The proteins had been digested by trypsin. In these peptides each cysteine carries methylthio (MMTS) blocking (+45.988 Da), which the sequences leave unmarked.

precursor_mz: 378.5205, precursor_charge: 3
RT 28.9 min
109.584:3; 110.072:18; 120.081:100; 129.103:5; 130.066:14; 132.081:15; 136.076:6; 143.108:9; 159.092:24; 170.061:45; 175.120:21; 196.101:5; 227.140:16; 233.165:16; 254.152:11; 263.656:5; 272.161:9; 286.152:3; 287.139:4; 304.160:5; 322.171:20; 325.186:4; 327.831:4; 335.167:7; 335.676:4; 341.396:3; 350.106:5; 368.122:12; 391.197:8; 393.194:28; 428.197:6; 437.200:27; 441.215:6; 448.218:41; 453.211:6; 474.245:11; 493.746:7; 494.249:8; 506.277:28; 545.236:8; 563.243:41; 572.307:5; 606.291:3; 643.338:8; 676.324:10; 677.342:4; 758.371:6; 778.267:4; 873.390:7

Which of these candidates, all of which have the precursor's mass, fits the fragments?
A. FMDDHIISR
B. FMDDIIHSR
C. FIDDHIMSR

Choice C (FIDDHIMSR).

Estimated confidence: probable, 90%
Assigned peaks: 110.072 imm. H | 120.081 imm. F | 175.120 y(1) | 233.165 a(2) | 322.171 y(5)++ | 368.122 internal-DDH | 393.194 y(3) | 428.197 y(7)-H2O++ | 437.200 y(7)++ | 493.746 y(8)++ | 494.249 y(8)++ iso1 | 506.277 y(4) | 643.338 y(5) | 758.371 y(6) | 873.390 y(7)